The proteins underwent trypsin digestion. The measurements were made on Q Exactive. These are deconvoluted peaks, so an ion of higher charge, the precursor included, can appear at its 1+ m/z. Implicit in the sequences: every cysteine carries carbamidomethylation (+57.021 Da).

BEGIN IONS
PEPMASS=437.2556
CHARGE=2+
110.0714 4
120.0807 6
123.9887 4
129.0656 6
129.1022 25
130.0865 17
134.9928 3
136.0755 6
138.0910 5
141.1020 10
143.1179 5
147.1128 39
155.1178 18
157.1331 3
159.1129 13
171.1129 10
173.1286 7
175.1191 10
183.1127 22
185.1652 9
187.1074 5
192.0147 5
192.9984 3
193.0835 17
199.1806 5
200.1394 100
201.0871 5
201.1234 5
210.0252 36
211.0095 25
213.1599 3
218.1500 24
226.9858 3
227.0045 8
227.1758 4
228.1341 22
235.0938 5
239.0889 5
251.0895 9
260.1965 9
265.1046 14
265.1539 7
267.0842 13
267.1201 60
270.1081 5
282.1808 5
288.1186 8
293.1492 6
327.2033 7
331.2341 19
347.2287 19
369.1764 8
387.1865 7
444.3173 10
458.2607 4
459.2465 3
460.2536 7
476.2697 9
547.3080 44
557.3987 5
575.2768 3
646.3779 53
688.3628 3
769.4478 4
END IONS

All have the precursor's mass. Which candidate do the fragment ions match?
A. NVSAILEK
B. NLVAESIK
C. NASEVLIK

Answer: B
Matched b and y ions by option: 1 for A, 8 for B and 2 for C.

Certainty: 99%
Assigned peaks:
y1-H2O: 129.1022
y1-NH3: 130.0865
y1: 147.1128
a2: 200.1394
b2: 228.1341
y2: 260.1965
y5-H2O²⁺: 265.1539
internal AES-H2O: 270.1081
internal AES: 288.1186
b3: 327.2033
y3: 347.2287
internal VAES: 387.1865
y4-H2O: 458.2607
y4-NH3: 459.2465
y4: 476.2697
y5: 547.3080
y6: 646.3779